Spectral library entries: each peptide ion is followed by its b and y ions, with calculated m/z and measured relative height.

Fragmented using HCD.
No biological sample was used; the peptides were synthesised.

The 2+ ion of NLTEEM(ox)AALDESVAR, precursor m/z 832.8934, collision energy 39
(175.119 54) y1
(228.134 52) b2
(246.156 17) y2
(329.182 14) b3
(345.224 10) y3
(432.257 44) y4
(561.299 100) y5
(676.326 46) y6
(789.410 56) y7
(860.447 68) y8
(931.484 65) y9
(1078.520 4) y10

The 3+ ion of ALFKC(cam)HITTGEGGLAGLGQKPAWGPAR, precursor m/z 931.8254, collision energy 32
(175.119 9) y1
(185.128 11) b2
(332.197 6) b3
(343.209 5) y3
(377.703 2) y7++
(400.230 18) y4
(441.751 3) y8++
(460.292 2) b4
(534.291 7) y10++
(565.295 1) b10++
(586.310 7) y5
(590.833 4) y11++
(619.344 14) y12++
(620.323 11) b5
(629.816 3) b11++
(654.862 9) y13++
(657.347 5) y6
(658.327 4) b12++
(686.838 18) b13++
(739.915 2) y15++
(743.380 8) b14++
(754.399 100) y7
(757.381 10) b6
(768.426 8) y16++
(778.898 6) b15++
(807.409 12) b16++
(832.947 2) y17++
(861.458 8) y18++
(863.951 4) b17++
(870.465 22) b7
(882.494 18) y8
(892.462 2) b18++
(911.982 7) y19++
(956.491 2) b19++
(962.505 20) y20++
(971.513 4) b8
(1010.553 11) y9
(1019.047 10) y21++
(1020.538 4) b20++
(1067.574 39) y10
(1072.561 2) b9
(1087.577 14) y22++
(1129.582 2) b10
(1167.592 13) y23++
(1180.659 5) y11
(1231.640 2) y24++
(1237.680 23) y12
(1258.625 4) b11
(1305.174 2) y25++
(1308.717 14) y13
(1315.646 2) b12
(1372.668 4) b13
(1421.801 2) y14
(1485.752 4) b14
(1535.844 3) y16
(1556.789 3) b15
(1613.810 2) b16
(1721.908 1) y18
(1726.895 2) b17

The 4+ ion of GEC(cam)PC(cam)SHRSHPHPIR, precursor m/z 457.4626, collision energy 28
(175.119 3) y1
(187.071 13) b2
(193.132 1) y3++
(261.661 2) y4++
(310.187 19) y5++
(347.102 6) b3
(385.256 19) y3
(408.555 2) y10+++
(461.899 6) y11+++
(494.249 100) y12+++
(522.315 2) y4
(547.593 80) y13+++
(604.738 3) b10++
(612.329 7) y10++
(619.367 7) y5
(692.344 12) y11++
(740.871 1) y12++

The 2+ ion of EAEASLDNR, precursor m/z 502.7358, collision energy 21
(175.119 3) y1
(201.087 27) b2
(289.162 18) y2
(302.656 2) y5++
(330.130 12) b3
(338.175 5) y6++
(401.167 6) b4
(402.696 12) y7++
(404.189 49) y3
(438.215 3) y8++
(488.199 3) b5
(517.273 54) y4
(601.283 1) b6
(604.305 100) y5
(675.342 54) y6
(716.310 2) b7
(804.385 26) y7
(875.422 2) y8

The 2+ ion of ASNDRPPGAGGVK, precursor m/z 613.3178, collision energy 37
(147.113 67) y1
(159.076 8) b2
(246.181 16) y2
(303.203 8) y3
(321.154 2) b6++
(341.698 2) y8++
(360.224 14) y4
(388.146 6) b4
(419.748 24) y9++
(431.261 2) y5
(433.709 1) b9++
(462.220 5) b10++
(477.262 2) y10++
(488.283 6) y6
(490.731 6) b11++
(534.283 8) y11++
(544.247 38) b5
(577.799 19) y12++
(585.336 14) y7
(641.300 2) b6
(682.388 51) y8
(795.374 9) b8
(866.411 8) b9
(923.433 13) b10
(980.454 100) b11
(1067.559 8) y11
(1079.523 26) b12